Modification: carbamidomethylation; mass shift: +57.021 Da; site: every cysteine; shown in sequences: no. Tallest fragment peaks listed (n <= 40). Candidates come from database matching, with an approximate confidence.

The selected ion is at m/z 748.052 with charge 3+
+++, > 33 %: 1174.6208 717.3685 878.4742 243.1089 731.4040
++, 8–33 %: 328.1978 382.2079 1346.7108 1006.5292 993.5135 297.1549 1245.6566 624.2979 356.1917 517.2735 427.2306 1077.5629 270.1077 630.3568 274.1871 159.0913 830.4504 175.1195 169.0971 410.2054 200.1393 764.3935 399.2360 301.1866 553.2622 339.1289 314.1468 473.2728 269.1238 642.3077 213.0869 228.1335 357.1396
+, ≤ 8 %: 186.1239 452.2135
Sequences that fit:
#1 GANIAPDGSLTAPAQFTLNEVR | 99%
Molecular formula: C97H156N28O33 | Share of listed intensity explained: 67% | Bonds covered: 14 of 21 | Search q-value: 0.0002 | Taxon: Verticillium dahliae
Labelled peaks:
175.1195 → y1
274.1871 → y2
517.2735 → y4
630.3568 → y5
731.4040 → y6
878.4742 → y7
1006.5292 → y8
1077.5629 → y9
1174.6208 → y10
1245.6566 → y11
1346.7108 → y12
243.1089 → b3
356.1917 → b4
427.2306 → b5
410.2054 → b5-NH3
328.1978 → a4
399.2360 → a5
169.0971 → int(AP)
200.1393 → int(NI-CO)
213.0869 → int(PD)
228.1335 → int(NI)
270.1077 → int(PDG)
297.1549 → int(PAQ)
357.1396 → int(PDGS)

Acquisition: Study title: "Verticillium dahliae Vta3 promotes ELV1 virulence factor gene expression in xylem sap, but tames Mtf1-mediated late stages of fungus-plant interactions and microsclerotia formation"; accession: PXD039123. The sample was prepared from Verticillium dahliae JR2. Experimental condition: strain: JR2; material: mycelium; medium: potato dextrose medium; time: 5 days growth; extract: GFP-Trap pull-down eluate. The enzyme used for digestion was trypsin. Instrument used: Q Exactive HF. Fragment peaks have been charge-reduced to 1+ wherever their charge could be determined.